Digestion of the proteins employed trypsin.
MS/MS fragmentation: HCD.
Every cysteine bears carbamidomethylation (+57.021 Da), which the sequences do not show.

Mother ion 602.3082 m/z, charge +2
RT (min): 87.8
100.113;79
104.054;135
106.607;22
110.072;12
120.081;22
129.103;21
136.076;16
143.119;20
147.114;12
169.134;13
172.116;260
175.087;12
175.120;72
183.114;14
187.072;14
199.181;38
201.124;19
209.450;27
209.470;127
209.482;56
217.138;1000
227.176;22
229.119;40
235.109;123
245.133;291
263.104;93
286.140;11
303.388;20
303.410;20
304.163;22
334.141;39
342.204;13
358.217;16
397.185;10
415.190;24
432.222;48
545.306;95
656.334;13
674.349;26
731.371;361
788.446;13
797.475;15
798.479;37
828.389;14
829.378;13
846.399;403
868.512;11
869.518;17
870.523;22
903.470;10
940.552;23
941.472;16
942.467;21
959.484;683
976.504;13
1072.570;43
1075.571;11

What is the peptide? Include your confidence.
MILDGEIQER
Conf.: 99%

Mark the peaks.
M immonium = 104.054, y1 = 175.120, int(GE) = 187.072, int(IL-CO) = 199.181, int(LD-CO) = 201.124, a2 = 217.138, int(IL) = 227.176, int(LD) = 229.119, b2 = 245.133, int(LDG) = 286.140, y2 = 304.163, int(ILD) = 342.204, b3 = 358.217, y3 = 432.222, y4 = 545.306, y5-H2O = 656.334, y5 = 674.349, y6 = 731.371, y7-H2O = 828.389, y7-NH3 = 829.378, y7 = 846.399, y8-H2O = 941.472, y8 = 959.484, y9 = 1072.570

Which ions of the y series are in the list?
y1, y2, y3, y4, y5, y6, y7, y8 and y9.